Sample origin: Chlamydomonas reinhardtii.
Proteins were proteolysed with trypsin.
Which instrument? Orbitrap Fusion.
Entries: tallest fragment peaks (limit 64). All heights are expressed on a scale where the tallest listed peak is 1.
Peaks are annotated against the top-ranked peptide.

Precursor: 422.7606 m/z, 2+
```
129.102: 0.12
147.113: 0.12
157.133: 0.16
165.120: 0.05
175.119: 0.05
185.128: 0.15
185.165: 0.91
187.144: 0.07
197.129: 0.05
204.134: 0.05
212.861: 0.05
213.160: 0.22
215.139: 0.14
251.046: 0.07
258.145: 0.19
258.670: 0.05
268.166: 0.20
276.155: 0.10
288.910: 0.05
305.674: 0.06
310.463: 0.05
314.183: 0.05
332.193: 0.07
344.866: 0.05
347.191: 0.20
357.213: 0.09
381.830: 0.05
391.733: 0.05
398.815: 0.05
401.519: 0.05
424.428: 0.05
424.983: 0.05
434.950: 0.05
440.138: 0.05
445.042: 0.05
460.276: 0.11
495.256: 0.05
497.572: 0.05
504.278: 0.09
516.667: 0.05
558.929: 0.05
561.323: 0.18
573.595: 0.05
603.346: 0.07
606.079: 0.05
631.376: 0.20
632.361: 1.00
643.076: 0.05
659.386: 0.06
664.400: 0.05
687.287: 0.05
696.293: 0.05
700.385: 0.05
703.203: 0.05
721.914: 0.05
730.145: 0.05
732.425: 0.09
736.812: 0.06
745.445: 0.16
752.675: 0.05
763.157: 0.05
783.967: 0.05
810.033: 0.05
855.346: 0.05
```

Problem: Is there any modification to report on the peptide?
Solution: No reportable modification.

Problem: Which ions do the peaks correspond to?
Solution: 147.113 -> y1 +K, 276.155 -> y2 +E, 347.191 -> y3 +A, 460.276 -> y4 +L, 561.323 -> y5 +T, 632.361 -> y6 +A, 745.445 -> y7 +I, 213.160 -> b2 +VI, 129.102 -> y1-18, 258.145 -> y2-18, 185.165 -> a2, 157.133 -> internal-IA-28, 185.128 -> internal-IA, 187.144 -> internal-TL-28, 197.129 -> internal-TL-18, 215.139 -> internal-TL, 357.213 -> internal-ATLA

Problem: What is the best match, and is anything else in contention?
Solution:
1. VIATLAEK (prob. 0.99)

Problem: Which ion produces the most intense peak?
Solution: The signal at m/z 632.361 corresponds to y6, namely the last 6 residues (ATLAEK), charge 1+.

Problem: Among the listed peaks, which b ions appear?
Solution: b2.